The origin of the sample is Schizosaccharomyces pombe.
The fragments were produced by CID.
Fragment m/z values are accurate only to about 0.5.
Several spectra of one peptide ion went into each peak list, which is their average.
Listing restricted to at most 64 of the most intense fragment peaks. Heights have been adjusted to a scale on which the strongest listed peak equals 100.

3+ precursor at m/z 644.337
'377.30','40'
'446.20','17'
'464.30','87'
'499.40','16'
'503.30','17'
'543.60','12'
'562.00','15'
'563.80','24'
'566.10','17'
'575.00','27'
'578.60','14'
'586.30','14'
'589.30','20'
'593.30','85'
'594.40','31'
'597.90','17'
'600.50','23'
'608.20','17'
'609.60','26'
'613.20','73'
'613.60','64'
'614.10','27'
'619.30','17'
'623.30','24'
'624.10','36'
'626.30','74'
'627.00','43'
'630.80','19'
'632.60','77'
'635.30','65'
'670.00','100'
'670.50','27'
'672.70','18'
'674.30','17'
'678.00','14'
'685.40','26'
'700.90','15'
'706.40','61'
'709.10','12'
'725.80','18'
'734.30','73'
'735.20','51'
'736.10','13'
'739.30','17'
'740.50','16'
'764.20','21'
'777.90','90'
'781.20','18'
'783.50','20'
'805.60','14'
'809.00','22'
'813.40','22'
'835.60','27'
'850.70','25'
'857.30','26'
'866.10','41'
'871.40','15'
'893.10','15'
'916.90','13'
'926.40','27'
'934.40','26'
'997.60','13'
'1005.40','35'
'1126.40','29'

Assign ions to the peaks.
| m/z | ion |
|---|---|
| 377.30 | y3 |
| 464.30 | y4 |
| 593.30 | y5 |
| 706.40 | y6 |
| 805.60 | y7 |
| 934.40 | y8 |
| 1005.40 | y9 |
| 503.30 | y9^2 |
| 624.10 | y12^2 |
| 709.10 | y14^2 |
| 866.10 | y17^2 |
| 685.40 | b7 |
| 813.40 | b9 |
| 926.40 | b10 |
| 997.60 | b11 |
| 499.40 | b11^2 |
| 563.80 | b12^2 |
| 613.20 | b13^2 |
| 670.00 | b14^2 |
| 734.30 | b15^2 |
| 777.90 | b16^2 |
| 835.60 | b17^2 |
| 893.10 | b18^2 |
| 446.20 | y4-18 |
| 594.40 | y5 M+1 |

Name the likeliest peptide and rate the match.
VTSVQGLGAIAEVLESDDK
Posterior probability: 99%

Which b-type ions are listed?
b7, b9, b10, b11, b12, b13, b14, b15, b16, b17 and b18.

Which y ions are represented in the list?
y3, y4, y5, y6, y7, y8, y9, y12, y14 and y17.

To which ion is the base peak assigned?
m/z: 670.00 | Ion: b14^2 | Description: the first 14 residues (VTSVQGLGAIAEVL), charge 2+

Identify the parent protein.
Probable importin subunit beta-4 (kap123, O60100), residues 181 to 199.